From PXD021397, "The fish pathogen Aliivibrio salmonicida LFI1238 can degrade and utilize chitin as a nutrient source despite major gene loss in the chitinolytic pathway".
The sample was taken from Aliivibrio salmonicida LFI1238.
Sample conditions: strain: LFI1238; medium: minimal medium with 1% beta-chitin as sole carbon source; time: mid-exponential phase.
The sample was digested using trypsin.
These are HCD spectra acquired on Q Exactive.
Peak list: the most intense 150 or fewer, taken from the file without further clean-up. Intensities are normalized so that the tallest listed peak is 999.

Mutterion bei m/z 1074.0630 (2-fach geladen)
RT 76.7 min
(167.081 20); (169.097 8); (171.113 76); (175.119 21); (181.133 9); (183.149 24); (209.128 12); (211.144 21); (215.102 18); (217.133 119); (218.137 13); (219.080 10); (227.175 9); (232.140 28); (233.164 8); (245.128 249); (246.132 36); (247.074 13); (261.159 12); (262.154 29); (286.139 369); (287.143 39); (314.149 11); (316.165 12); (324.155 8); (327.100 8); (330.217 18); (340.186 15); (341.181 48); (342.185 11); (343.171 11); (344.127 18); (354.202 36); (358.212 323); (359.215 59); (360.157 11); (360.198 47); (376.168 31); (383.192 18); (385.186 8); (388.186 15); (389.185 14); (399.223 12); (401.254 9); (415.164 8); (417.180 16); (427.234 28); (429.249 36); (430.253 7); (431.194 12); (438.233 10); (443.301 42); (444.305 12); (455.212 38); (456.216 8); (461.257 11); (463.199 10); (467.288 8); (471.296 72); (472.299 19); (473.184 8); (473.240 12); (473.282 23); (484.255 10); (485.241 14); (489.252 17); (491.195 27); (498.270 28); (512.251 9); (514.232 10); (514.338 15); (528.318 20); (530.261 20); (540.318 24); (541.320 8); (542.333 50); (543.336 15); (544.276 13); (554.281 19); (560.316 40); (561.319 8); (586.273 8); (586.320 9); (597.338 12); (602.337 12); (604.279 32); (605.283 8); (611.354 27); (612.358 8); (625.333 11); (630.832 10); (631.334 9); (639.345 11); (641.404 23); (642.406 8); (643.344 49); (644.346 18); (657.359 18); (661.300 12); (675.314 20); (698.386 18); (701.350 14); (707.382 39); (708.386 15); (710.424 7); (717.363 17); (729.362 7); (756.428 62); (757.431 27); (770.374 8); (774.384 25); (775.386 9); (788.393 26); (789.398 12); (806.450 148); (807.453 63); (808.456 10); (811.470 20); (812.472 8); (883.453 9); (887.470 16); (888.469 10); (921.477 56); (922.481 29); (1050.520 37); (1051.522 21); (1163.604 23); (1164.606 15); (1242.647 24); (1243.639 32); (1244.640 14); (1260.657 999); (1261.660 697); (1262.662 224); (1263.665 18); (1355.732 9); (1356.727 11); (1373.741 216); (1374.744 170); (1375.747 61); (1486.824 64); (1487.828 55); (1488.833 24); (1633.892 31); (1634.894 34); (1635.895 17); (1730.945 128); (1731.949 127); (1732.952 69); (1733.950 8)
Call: AVDMPFLLPIEDVFSIQGR (confident, 99%)
PTMs: none; Formula: C99H155N23O28S; Precursor error: -0.8 ppm; Bond coverage: 17 of 18; Protein match: Elongation factor Tu (tuf, B6ENS0); Taxon: Aliivibrio salmonicida; Measured neutral mass: 2146.111 Da; Stretches of unproven order: A1-V2
Ion assignments:
* 175.12 = y(1)
* 232.14 = y(2)
* 360.20 = y(3)
* 473.28 = y(4)
* 560.32 = y(5)
* 707.38 = y(6)
* 806.45 = y(7)
* 921.48 = y(8)
* 1050.52 = y(9)
* 1163.60 = y(10)
* 1260.66 = y(11)
* 630.83 = y(11)(2+)
* 1373.74 = y(12)
* 1486.82 = y(13)
* 1633.89 = y(14)
* 1730.95 = y(15)
* 171.11 = b(2)
* 286.14 = b(3)
* 417.18 = b(4)
* 514.23 = b(5)
* 661.30 = b(6)
* 774.38 = b(7)
* 887.47 = b(8)
* 342.19 = y(3)-H2O
* 343.17 = y(3)-NH3
* 1242.65 = y(11)-H2O
* 1243.64 = y(11)-NH3
* 1355.73 = y(12)-H2O
* 389.19 = a(4)
* 183.15 = int(LP-CO)
* 211.14 = int(LP)
* 215.10 = int(VD)
* 217.13 = int(PF-CO)
* 219.08 = int(DM-CO)
* 227.18 = int(LL)
* 233.16 = int(FL-CO)
* 245.13 = int(PF)
* 247.07 = int(DM)
* 261.16 = int(FL)
* 340.19 = int(PIE)
* 344.13 = int(DMP)
* 358.21 = int(PFL)
* 376.17 = int(MPF)
* 455.21 = int(PIED)
* 471.30 = int(PFLL)
* 489.25 = int(MPFL)
* 491.20 = int(DMPF)
* 554.28 = int(PIEDV)
* 701.35 = int(PIEDVF)
* 218.14 = int(PF-CO) iso1
* 246.13 = int(PF) iso1
* 287.14 = b(3) iso1
* 359.22 = int(PFL) iso1
* 456.22 = int(PIED) iso1
* 472.30 = int(PFLL) iso1
* 561.32 = y(5) iso1
* 631.33 = y(11)(2+) iso1
* 708.39 = y(6) iso1
* 775.39 = b(7) iso1
* 807.45 = y(7) iso1
* 808.46 = y(7) iso2
* 888.47 = b(8) iso1
* 922.48 = y(8) iso1
* 1051.52 = y(9) iso1
* 1164.61 = y(10) iso1
* 1244.64 = y(11)-NH3 iso1
* 1261.66 = y(11) iso1
* 1262.66 = y(11) iso2
* 1263.67 = y(11) iso3
* 1356.73 = y(12)-H2O iso1
* 1374.74 = y(12) iso1
* 1375.75 = y(12) iso2
* 1487.83 = y(13) iso1
* 1488.83 = y(13) iso2
* 1634.89 = y(14) iso1
* 1635.90 = y(14) iso2
* 1731.95 = y(15) iso1
* 1732.95 = y(15) iso2
* 1733.95 = y(15) iso3